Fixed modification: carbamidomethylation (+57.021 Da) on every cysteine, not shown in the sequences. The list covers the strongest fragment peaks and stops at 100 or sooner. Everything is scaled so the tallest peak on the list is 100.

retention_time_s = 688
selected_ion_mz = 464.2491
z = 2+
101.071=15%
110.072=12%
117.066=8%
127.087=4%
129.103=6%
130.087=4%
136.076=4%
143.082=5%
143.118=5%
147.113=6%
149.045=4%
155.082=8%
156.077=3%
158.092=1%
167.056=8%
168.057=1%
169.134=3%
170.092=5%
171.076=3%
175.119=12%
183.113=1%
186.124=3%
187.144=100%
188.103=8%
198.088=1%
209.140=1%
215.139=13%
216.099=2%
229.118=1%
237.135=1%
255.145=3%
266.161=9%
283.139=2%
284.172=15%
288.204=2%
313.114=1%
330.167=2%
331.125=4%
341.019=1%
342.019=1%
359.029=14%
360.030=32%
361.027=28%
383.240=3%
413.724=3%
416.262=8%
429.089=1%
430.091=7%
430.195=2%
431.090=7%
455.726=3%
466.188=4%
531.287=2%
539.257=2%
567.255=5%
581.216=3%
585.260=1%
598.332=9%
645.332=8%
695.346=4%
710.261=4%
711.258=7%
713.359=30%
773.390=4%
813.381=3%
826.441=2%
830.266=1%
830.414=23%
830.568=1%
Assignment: TLDSQVHK (confidence 0.99)
Modifications: none
Elemental formula: C39H66N12O14
Theoretical neutral mass: 926.4821 Da
Precursor mass error: +1.6 ppm
Intensity explained: 50%
Measured neutral mass: 926.484 Da
Order not shown by the fragments: S4-Q5
Peak assignments: 101.071 [Imm-Q] | 110.072 [Imm-H] | 129.103 [y(1)-H2O] | 130.087 [y(1)-NH3] | 147.113 [y(1)] | 187.144 [a(2)] | 188.103 [internal-SQ-CO] | 198.088 [internal-SQ-H2O] | 209.140 [internal-VH-CO] | 215.139 [b(2)] | 216.099 [internal-SQ] | 229.118 [internal-LD] | 237.135 [internal-VH] | 266.161 [y(2)-H2O] | 284.172 [y(2)] | 313.114 [internal-DSQ-H2O] | 330.167 [b(3)] | 331.125 [internal-DSQ] | 383.240 [y(3)] | 413.724 [y(7)(2+)] | 430.195 [internal-DSQV] | 598.332 [y(5)] | 695.346 [y(6)-H2O] | 713.359 [y(6)] | 826.441 [y(7)]

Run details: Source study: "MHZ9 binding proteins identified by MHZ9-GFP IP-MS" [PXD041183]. The specimen is from Oryza sativa. Sample details: material: etiolated seedlings; treatment: ethylene; dose: 10 μL/L; time: 8 h ethylene, 2-day-old seedlings; extract: GFP-Trap immunoprecipitation. Cleavage enzyme: trypsin. For these measurements the instrument was Q Exactive.